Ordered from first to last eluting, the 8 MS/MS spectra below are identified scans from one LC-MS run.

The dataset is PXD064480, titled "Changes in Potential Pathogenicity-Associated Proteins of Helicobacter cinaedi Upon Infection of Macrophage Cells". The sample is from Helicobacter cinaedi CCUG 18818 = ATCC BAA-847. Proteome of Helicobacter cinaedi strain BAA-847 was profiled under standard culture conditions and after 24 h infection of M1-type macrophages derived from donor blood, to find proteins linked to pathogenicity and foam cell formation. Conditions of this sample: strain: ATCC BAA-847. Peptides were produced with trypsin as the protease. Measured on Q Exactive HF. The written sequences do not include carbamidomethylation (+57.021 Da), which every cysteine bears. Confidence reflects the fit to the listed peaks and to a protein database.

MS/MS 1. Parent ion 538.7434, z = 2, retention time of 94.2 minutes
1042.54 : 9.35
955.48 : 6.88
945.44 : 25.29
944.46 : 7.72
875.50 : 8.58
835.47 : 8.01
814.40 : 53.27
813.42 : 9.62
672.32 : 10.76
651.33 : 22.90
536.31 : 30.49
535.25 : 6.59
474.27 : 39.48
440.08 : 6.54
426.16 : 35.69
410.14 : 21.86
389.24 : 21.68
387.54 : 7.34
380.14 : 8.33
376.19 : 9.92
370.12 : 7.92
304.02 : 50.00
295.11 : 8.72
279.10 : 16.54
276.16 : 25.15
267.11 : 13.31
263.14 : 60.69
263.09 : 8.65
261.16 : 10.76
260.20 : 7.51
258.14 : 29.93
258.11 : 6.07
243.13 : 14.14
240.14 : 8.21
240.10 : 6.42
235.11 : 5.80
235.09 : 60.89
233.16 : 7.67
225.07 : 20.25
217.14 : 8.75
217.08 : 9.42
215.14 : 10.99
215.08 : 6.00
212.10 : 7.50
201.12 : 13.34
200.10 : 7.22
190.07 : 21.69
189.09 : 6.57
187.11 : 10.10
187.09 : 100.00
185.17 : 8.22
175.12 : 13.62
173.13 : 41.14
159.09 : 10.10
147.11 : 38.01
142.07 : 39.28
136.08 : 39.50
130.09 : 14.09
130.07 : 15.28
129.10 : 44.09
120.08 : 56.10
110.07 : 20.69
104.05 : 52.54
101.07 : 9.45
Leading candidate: MMYN[+0.9840]FLEK
Probability: 0.99
Modified residues: deamidation on N4 | Bond coverage: 7 of 7
Assignments:
| m/z | ion |
|---|---|
| 147.11 | y1 |
| 276.16 | y2 |
| 389.24 | y3 |
| 536.31 | y4 |
| 651.33 | y5 |
| 814.40 | y6 |
| 945.44 | y7 |
| 263.09 | b2 |
| 129.10 | y1-H2O |
| 130.09 | y1-NH3 |
| 258.14 | y2-H2O |
| 235.09 | a2 |
| 376.19 | int N[+0.9840]FL |
| 410.14 | int MYN[+0.9840] |
| 426.16 | int YN[+0.9840]F |
| 104.05 | immonium M |
| 120.08 | immonium F |
| 136.08 | immonium Y |

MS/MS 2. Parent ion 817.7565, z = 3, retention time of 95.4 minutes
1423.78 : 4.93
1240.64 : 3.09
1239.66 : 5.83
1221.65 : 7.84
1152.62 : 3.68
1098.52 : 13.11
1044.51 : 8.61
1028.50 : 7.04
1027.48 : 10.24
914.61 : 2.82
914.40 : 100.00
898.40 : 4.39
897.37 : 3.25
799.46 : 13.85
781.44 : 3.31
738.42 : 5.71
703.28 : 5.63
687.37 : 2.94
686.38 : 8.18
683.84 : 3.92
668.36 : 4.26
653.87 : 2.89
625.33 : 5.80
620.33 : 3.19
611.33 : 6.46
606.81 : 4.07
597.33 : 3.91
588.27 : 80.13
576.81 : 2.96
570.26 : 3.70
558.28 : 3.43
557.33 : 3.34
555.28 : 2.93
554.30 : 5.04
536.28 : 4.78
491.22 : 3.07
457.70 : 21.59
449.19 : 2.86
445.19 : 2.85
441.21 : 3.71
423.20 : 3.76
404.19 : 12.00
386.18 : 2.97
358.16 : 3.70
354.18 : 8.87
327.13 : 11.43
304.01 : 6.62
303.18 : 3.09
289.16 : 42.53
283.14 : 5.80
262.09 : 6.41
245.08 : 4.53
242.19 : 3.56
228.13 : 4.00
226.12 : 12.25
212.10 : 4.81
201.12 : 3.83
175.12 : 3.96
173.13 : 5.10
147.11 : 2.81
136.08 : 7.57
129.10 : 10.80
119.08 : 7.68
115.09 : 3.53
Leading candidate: LKSIDELPQGASIAIPNDPSN[+0.9840]GGR isolated at M+1
Probability: 0.85
Modified residues: deamidation on N21 | Bond coverage: 14 of 23
Assignments:
| m/z | ion |
|---|---|
| 175.12 | y1 |
| 289.16 | y3 |
| 404.19 | y4 |
| 491.22 | y5 |
| 588.27 | y6 |
| 914.40 | y9 |
| 457.70 | y9++ |
| 1027.48 | y10 |
| 1098.52 | y11 |
| 242.19 | b2 |
| 557.33 | b5 |
| 686.38 | b6 |
| 799.46 | b7 |
| 1152.62 | b11 |
| 576.81 | b11++ |
| 1239.66 | b12 |
| 620.33 | b12++ |
| 1423.78 | b14 |
| 386.18 | y4-H2O |
| 570.26 | y6-H2O |
| 897.37 | y9-NH3 |
| 449.19 | y9-NH3++ |
| 668.36 | b6-H2O |
| 781.44 | b7-H2O |
| 1221.65 | b12-H2O |
| 611.33 | b12-H2O++ |
| 173.13 | int SI-CO |
| 201.12 | int SI |
| 212.10 | int PN |
| 226.12 | int PQ |
| 245.08 | int DE |
| 283.14 | int PQG |
| 327.13 | int PND |
| 354.18 | int PQGA |
| 358.16 | int IDE |
| 441.21 | int PQGAS |
| 445.19 | int SIDE |

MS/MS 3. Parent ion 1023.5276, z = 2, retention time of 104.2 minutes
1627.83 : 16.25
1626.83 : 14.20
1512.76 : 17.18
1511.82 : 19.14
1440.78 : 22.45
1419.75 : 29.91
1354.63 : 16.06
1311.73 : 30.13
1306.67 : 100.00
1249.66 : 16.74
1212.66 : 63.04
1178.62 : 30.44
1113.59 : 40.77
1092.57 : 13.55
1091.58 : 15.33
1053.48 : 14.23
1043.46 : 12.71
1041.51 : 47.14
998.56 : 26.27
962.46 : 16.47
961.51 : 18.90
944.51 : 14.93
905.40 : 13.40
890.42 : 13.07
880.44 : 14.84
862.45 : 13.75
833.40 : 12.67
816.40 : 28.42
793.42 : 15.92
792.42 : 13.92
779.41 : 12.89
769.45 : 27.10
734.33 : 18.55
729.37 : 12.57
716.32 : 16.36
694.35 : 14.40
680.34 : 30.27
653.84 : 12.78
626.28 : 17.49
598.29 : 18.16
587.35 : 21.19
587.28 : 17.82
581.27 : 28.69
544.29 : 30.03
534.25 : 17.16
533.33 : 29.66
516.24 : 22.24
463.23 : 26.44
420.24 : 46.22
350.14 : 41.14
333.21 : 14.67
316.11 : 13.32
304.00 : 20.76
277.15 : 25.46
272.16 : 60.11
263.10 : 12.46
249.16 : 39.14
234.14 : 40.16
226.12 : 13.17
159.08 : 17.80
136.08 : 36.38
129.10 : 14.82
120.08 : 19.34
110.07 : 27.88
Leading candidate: TGLFDAEVVDTQHVISVSK isolated at M+1
Probability: 0.90
Modified residues: none | Bond coverage: 14 of 18
Assignments:
| m/z | ion |
|---|---|
| 234.14 | y2 |
| 333.21 | y3 |
| 420.24 | y4 |
| 533.33 | y5 |
| 769.45 | y7 |
| 998.56 | y9 |
| 1113.59 | y10 |
| 1212.66 | y11 |
| 1311.73 | y12 |
| 1440.78 | y13 |
| 1626.83 | y15 |
| 159.08 | b2 |
| 272.16 | b3 |
| 534.25 | b5 |
| 734.33 | b7 |
| 833.40 | b8 |
| 129.10 | y1-H2O |
| 516.24 | b5-H2O |
| 716.32 | b7-H2O |
| 263.10 | int FD |
| 316.11 | int DAE |
| 110.07 | immonium H |
| 120.08 | immonium F |
| 1627.83 | y15 13C |

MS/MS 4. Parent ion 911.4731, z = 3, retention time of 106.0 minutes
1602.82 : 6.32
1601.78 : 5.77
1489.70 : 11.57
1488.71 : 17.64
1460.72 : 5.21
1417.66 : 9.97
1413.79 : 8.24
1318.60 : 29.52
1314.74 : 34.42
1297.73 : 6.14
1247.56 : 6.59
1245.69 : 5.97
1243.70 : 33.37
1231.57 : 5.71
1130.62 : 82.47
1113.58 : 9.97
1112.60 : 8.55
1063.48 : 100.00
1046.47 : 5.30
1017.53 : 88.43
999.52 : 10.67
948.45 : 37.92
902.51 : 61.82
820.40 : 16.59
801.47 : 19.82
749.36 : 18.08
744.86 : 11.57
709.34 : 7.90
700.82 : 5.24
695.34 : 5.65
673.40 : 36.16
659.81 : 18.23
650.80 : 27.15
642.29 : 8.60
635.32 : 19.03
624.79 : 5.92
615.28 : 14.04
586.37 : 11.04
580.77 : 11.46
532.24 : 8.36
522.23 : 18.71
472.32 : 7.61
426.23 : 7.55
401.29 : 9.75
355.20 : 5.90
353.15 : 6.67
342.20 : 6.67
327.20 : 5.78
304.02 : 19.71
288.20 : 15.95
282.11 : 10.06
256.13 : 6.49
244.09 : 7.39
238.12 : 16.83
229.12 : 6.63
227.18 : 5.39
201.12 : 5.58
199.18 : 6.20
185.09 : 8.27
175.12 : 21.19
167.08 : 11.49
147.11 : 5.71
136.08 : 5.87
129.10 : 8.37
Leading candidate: RSYDINAQDPSAVAIIDTQSNAIIR isolated at M+1
Probability: 0.99
Modified residues: none | Bond coverage: 21 of 24
Assignments:
| m/z | ion |
|---|---|
| 175.12 | y1 |
| 288.20 | y2 |
| 401.29 | y3 |
| 472.32 | y4 |
| 586.37 | y5 |
| 673.40 | y6 |
| 801.47 | y7 |
| 902.51 | y8 |
| 1017.53 | y9 |
| 1130.62 | y10 |
| 1243.70 | y11 |
| 1314.74 | y12 |
| 1413.79 | y13 |
| 522.23 | b4 |
| 635.32 | b5 |
| 749.36 | b6 |
| 820.40 | b7 |
| 948.45 | b8 |
| 1063.48 | b9 |
| 532.24 | b9++ |
| 580.77 | b10++ |
| 1247.56 | b11 |
| 1318.60 | b12 |
| 659.81 | b12++ |
| 1417.66 | b13 |
| 709.34 | b13++ |
| 1488.71 | b14 |
| 744.86 | b14++ |
| 1601.78 | b15 |
| 999.52 | y9-H2O |
| 1112.60 | y10-H2O |
| 1113.58 | y10-NH3 |
| 1297.73 | y12-NH3 |
| 1046.47 | b9-NH3 |
| 615.28 | b11-H2O++ |
| 650.80 | b12-H2O++ |
| 700.82 | b13-NH3++ |
| 1460.72 | a14 |
| 167.08 | int PS-H2O |
| 185.09 | int PS |
| 199.18 | int II-CO |
| 201.12 | int DI-CO |
| 227.18 | int II |
| 229.12 | int DI |
| 238.12 | int PSA-H2O |
| 244.09 | int QD |
| 256.13 | int PSA |
| 342.20 | int IID |
| 355.20 | int PSAV |
| 426.23 | int PSAVA |
| 136.08 | immonium Y |

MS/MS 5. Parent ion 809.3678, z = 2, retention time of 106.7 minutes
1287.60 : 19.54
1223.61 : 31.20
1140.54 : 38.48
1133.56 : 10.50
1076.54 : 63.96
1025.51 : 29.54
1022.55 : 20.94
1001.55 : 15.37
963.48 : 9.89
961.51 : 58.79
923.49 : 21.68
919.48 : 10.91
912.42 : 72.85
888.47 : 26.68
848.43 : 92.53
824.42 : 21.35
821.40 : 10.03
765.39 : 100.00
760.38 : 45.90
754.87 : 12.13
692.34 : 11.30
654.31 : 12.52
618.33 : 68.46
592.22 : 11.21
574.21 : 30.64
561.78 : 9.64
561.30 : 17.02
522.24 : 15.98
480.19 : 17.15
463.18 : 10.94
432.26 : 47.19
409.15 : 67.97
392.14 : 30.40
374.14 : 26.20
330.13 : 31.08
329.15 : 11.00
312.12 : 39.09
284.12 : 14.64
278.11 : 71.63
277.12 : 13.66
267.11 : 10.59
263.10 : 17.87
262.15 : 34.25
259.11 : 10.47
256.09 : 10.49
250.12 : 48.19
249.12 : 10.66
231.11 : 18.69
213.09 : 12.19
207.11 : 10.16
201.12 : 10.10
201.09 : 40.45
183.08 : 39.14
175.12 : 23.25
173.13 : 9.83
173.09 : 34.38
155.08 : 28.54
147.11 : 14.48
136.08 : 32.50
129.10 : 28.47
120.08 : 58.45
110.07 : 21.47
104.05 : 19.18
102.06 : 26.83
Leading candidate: EAEFDIM[+15.9949]FGEGISR isolated at M+1
Probability: 0.99
Modified residues: oxidation on M7 | Bond coverage: 11 of 13
Assignments:
| m/z | ion |
|---|---|
| 175.12 | y1 |
| 262.15 | y2 |
| 432.26 | y4 |
| 561.30 | y5 |
| 618.33 | y6 |
| 765.39 | y7 |
| 912.42 | y8 |
| 1025.51 | y9 |
| 1140.54 | y10 |
| 1287.60 | y11 |
| 201.09 | b2 |
| 330.13 | b3 |
| 592.22 | b5 |
| 848.43 | y8-CH4SO |
| 961.51 | y9-CH4SO |
| 1076.54 | y10-CH4SO |
| 1223.61 | y11-CH4SO |
| 183.08 | b2-H2O |
| 312.12 | b3-H2O |
| 574.21 | b5-H2O |
| 102.06 | a1 |
| 173.09 | a2 |
| 173.13 | int IS-CO |
| 201.12 | int IS |
| 249.12 | int EF-CO |
| 259.11 | int EF-H2O |
| 263.10 | int FD |
| 277.12 | int EF |
| 374.14 | int EFD-H2O |
| 392.14 | int EFD |
| 104.05 | immonium M |
| 120.08 | immonium F |

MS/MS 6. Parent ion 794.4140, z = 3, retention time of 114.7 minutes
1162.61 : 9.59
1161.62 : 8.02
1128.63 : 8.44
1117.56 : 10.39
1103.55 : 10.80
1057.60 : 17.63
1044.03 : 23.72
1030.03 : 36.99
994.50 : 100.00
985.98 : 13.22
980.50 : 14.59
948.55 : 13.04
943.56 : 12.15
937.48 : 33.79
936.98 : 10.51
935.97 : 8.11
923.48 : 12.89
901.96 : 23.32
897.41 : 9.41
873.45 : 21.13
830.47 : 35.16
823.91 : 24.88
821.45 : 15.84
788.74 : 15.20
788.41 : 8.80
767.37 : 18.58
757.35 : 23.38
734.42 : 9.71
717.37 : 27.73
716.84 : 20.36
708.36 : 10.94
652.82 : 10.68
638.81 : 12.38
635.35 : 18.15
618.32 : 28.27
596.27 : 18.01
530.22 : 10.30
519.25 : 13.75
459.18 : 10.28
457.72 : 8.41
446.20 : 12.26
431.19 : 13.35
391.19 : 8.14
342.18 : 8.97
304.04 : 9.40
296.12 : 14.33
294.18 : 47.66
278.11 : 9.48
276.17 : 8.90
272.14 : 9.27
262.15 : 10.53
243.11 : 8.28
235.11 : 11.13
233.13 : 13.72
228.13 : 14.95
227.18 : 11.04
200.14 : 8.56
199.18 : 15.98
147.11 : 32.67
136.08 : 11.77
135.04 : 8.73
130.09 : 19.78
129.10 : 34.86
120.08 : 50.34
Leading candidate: DRRDELEYNLQTLVGANVFK isolated at M+1
Probability: 0.99
Modified residues: none | Bond coverage: 13 of 19
Assignments:
| m/z | ion |
|---|---|
| 147.11 | y1 |
| 294.18 | y2 |
| 635.35 | y6 |
| 734.42 | y7 |
| 948.55 | y9 |
| 272.14 | b2 |
| 457.72 | b7++ |
| 596.27 | b9++ |
| 652.82 | b10++ |
| 716.84 | b11++ |
| 767.37 | b12++ |
| 823.91 | b13++ |
| 873.45 | b14++ |
| 901.96 | b15++ |
| 937.48 | b16++ |
| 994.50 | b17++ |
| 1044.03 | b18++ |
| 1117.56 | b19++ |
| 129.10 | y1-H2O |
| 130.09 | y1-NH3 |
| 276.17 | y2-H2O |
| 618.32 | y6-NH3 |
| 830.47 | y8-NH3 |
| 897.41 | b7-NH3 |
| 985.98 | b17-NH3++ |
| 788.41 | p-NH3+++ |
| 200.14 | int NL-CO |
| 228.13 | int NL |
| 243.11 | int GAN |
| 278.11 | int YN |
| 342.18 | int VGAN |
| 519.25 | int YNLQ |
| 120.08 | immonium F |
| 136.08 | immonium Y |
| 788.74 | p-NH3+++ 13C |

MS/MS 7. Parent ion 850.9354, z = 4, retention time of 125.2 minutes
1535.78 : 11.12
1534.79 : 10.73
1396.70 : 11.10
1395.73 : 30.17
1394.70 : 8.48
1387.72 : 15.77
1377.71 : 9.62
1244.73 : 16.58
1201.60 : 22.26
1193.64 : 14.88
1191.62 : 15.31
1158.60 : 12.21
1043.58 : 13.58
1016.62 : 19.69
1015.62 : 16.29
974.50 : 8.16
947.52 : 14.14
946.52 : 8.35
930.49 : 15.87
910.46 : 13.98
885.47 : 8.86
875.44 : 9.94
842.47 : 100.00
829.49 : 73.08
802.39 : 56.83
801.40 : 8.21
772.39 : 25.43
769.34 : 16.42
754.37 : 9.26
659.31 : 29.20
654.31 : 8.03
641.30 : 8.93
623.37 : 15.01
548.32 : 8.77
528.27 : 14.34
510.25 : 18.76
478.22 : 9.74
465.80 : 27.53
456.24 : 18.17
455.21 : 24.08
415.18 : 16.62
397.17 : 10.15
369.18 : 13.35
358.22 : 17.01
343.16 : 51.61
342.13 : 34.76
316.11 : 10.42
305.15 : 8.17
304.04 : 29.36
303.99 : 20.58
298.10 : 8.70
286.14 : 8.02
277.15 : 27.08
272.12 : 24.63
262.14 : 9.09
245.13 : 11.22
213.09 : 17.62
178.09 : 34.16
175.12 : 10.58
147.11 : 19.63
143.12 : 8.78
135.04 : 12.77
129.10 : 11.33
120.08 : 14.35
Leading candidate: EADVIMILIPDELQADVFTQDIKPNLSEDK isolated at M+1
Probability: 0.99
Modified residues: none | Bond coverage: 18 of 29
Assignments:
| m/z | ion |
|---|---|
| 147.11 | y1 |
| 262.14 | y2 |
| 478.22 | y4 |
| 802.39 | y7 |
| 930.49 | y8 |
| 1043.58 | y9 |
| 1158.60 | y10 |
| 1387.72 | y12 |
| 1534.79 | y13 |
| 910.46 | y16++ |
| 974.50 | y17++ |
| 1201.60 | y21++ |
| 801.40 | y21+++ |
| 316.11 | b3 |
| 415.18 | b4 |
| 528.27 | b5 |
| 659.31 | b6 |
| 772.39 | b7 |
| 885.47 | b8 |
| 129.10 | y1-H2O |
| 298.10 | b3-H2O |
| 397.17 | b4-H2O |
| 510.25 | b5-H2O |
| 641.30 | b6-H2O |
| 754.37 | b7-H2O |
| 1396.70 | b25-NH3++ |
| 286.14 | int ADV |
| 342.13 | int PDE |
| 358.22 | int IMI |
| 455.21 | int IPDE |
| 654.31 | int PDELQA |
| 120.08 | immonium F |
| 1535.78 | y13 13C |

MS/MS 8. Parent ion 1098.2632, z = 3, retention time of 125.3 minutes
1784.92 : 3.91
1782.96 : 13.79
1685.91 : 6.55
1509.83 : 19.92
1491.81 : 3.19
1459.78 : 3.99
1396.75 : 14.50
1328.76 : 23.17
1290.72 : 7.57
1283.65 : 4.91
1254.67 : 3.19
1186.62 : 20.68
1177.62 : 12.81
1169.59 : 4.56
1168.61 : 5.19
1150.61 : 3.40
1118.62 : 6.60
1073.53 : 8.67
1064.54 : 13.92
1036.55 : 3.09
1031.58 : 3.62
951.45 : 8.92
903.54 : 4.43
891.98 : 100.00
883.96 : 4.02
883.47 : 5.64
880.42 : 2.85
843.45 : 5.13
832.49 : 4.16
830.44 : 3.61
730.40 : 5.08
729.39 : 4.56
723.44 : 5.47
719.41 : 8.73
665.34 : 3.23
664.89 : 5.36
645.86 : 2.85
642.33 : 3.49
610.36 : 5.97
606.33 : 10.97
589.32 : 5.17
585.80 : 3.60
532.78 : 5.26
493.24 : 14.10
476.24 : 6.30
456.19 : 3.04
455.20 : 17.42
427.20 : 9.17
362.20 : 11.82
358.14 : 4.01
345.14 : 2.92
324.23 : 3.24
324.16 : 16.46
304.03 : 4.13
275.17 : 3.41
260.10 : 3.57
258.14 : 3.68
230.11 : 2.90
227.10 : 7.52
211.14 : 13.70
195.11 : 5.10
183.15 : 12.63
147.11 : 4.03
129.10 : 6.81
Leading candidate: LKDLMQTQDLPIIPPEMPLSQAIIIMSQK isolated at M+1
Probability: 0.99
Modified residues: none | Bond coverage: 20 of 28
Assignments:
| m/z | ion |
|---|---|
| 147.11 | y1 |
| 275.17 | y2 |
| 362.20 | y3 |
| 493.24 | y4 |
| 606.33 | y5 |
| 719.41 | y6 |
| 832.49 | y7 |
| 903.54 | y8 |
| 1031.58 | y9 |
| 1118.62 | y10 |
| 1328.76 | y12 |
| 664.89 | y12++ |
| 1459.78 | y13 |
| 730.40 | y13++ |
| 1685.91 | y15 |
| 843.45 | y15++ |
| 1782.96 | y16 |
| 891.98 | y16++ |
| 729.39 | b6 |
| 830.44 | b7 |
| 1073.53 | b9 |
| 1186.62 | b10 |
| 1283.65 | b11 |
| 642.33 | b11++ |
| 1396.75 | b12 |
| 1509.83 | b13 |
| 129.10 | y1-H2O |
| 258.14 | y2-NH3 |
| 883.47 | y16-NH3++ |
| 1168.61 | b10-H2O |
| 1169.59 | b10-NH3 |
| 1491.81 | b13-H2O |
| 183.15 | int LP-CO |
| 195.11 | int PP |
| 211.14 | int LP |
| 227.10 | int PE |
| 230.11 | int QT |
| 260.10 | int MQ |
| 324.16 | int PPE |
| 324.23 | int LPI |
| 345.14 | int TQD |
| 358.14 | int PEM |
| 455.20 | int PPEM |
| 610.36 | int PLSQAI |